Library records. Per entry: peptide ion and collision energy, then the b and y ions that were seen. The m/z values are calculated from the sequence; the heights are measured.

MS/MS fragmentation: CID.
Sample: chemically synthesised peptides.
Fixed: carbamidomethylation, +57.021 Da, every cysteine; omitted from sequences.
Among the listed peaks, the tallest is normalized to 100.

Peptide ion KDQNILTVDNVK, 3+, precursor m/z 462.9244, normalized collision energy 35
(147.1128,1) = y1
(238.1292,1) = y4++
(244.1292,1) = b2
(246.1812,1) = y2
(287.6634,4) = y5++
(300.1610,19) = b5++
(338.1872,27) = y6++
(356.7030,82) = b6++
(360.2242,2) = y3
(372.1878,1) = b3
(394.7292,19) = y7++
(407.2269,23) = b7++
(451.2713,57) = y8++
(475.2511,15) = y4
(486.2307,11) = b4
(514.2745,1) = b9++
(571.2960,1) = b10++
(572.3220,2) = y10++
(574.3195,21) = y5
(599.3148,71) = b5
(620.8303,14) = b11++
(629.8355,1) = y11++
(675.3672,100) = y6
(712.3988,15) = b6
(788.4512,15) = y7
(813.4465,2) = b7
(901.5353,1) = y8

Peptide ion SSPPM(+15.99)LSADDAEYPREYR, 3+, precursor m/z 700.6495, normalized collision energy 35
(272.1241,1) = b3
(312.1666,1) = y4++
(338.1823,17) = y2
(360.6930,2) = y5++
(369.1768,1) = b4
(442.2247,11) = y6++
(467.2249,1) = y3
(516.2123,2) = b5
(542.2645,18) = y8++
(599.7780,11) = y9++
(623.3260,1) = y4
(629.2963,6) = b6
(657.2914,8) = y10++
(692.8101,13) = y11++
(716.3284,2) = b7
(720.3787,1) = y5
(736.3260,27) = y12++
(787.3655,1) = b8
(792.8681,11) = y13++
(817.3618,1) = b15++
(866.3858,6) = y14++
(881.8831,11) = b16++
(883.4421,6) = y6
(902.3924,2) = b9
(914.9122,100) = y15++
(963.4147,65) = b17++
(963.4385,65) = y16++
(1006.9545,1) = y17++
(1012.4847,1) = y7
(1017.4194,2) = b10
(1083.5217,1) = y8
(1088.4564,1) = b11
(1198.5487,1) = y9
(1217.4990,1) = b12

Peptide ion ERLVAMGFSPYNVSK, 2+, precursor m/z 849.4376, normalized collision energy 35
(286.1510,4) = b2
(333.2133,6) = y3
(379.2049,4) = b7++
(399.2350,7) = b3
(447.2562,13) = y4
(452.7391,2) = b8++
(471.2400,5) = y8++
(496.2551,2) = b9++
(498.3035,16) = b4
(565.2710,5) = y10++
(569.3406,16) = b5
(610.3195,10) = y5
(626.3132,8) = b11++
(650.3237,7) = y12++
(683.3347,17) = b12++
(700.3810,42) = b6
(706.8658,13) = y13++
(707.3723,52) = y6
(732.8688,20) = b13++
(757.4025,29) = b7
(776.3848,39) = b14++
(784.9163,86) = y14++
(794.4043,51) = y7
(904.4709,45) = b8
(941.4727,15) = y8
(991.5030,100) = b9
(998.4942,29) = y9
(1088.5558,10) = b10
(1129.5347,26) = y10
(1200.5718,24) = y11
(1251.6190,29) = b11
(1299.6401,7) = y12
(1365.6620,33) = b12
(1412.7242,10) = y13
(1464.7303,68) = b13
(1551.7625,25) = b14
(1568.8253,6) = y14

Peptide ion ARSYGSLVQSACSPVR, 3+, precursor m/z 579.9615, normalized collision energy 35
(158.0924,1) = b3++
(175.1190,3) = y1
(186.1237,1) = y3++
(228.1455,5) = b2
(229.6397,1) = y4++
(239.6241,1) = b4++
(268.1348,2) = b5++
(274.1874,1) = y2
(309.6550,9) = y5++
(311.6508,1) = b6++
(315.1775,9) = b3
(345.1736,7) = y6++
(368.1928,12) = b7++
(371.2401,19) = y3
(388.6896,14) = y7++
(417.7271,70) = b8++
(452.7189,53) = y8++
(458.2722,34) = y4
(478.2408,9) = b4
(481.7563,37) = b9++
(502.2531,16) = y9++
(525.2723,34) = b10++
(535.2623,4) = b5
(558.7952,19) = y10++
(560.7909,49) = b11++
(602.3112,2) = y11++
(618.3028,100) = y5
(622.2944,5) = b6
(630.8219,1) = y12++
(640.8062,40) = b12++
(684.3223,23) = b13++
(689.3399,58) = y6
(712.3536,2) = y13++
(732.8486,3) = b14++
(735.3784,50) = b7
(755.8696,37) = y14++
(776.3719,65) = y7
(782.3828,23) = b15++
(834.4468,49) = b8
(904.4305,40) = y8
(962.5054,12) = b9
(1003.4990,2) = y9
(1049.5375,3) = b10
(1116.5830,1) = y10
(1120.5746,3) = b11
(1260.6365,1) = y12
(1280.6052,1) = b12
(1464.6899,1) = b14

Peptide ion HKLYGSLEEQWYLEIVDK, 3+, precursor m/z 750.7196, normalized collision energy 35
(237.6497,1) = y4++
(262.1397,14) = y2
(266.1612,2) = b2
(300.1686,1) = b5++
(343.6847,1) = b6++
(361.2082,14) = y3
(379.2452,4) = b3
(400.2267,7) = b7++
(440.2448,2) = y7++
(464.7480,9) = b8++
(474.2922,28) = y4
(529.2693,25) = b9++
(533.2844,8) = y8++
(542.3085,6) = b4
(593.2986,65) = b10++
(597.3137,9) = y9++
(599.3300,6) = b5
(603.3348,31) = y5
(661.8350,5) = y10++
(686.3383,100) = b11++
(686.3621,100) = b6
(716.4189,58) = y6
(726.3563,7) = y11++
(767.8699,33) = b12++
(799.4461,9) = b7
(824.4119,35) = b13++
(826.4143,4) = y13++
(879.4822,91) = y7
(888.9332,46) = b14++
(928.4887,25) = b8
(945.4753,33) = b15++
(992.9988,5) = y16++
(995.0095,24) = b16++
(1052.5229,22) = b17++
(1057.5312,15) = b9
(1065.5615,63) = y8
(1185.5898,8) = b10
(1193.6201,15) = y9
(1322.6627,10) = y10
(1371.6692,1) = b11
(1451.7053,2) = y11
(1534.7325,1) = b12
(1564.7893,1) = y12
(1647.8165,1) = b13
(1708.8429,1) = y14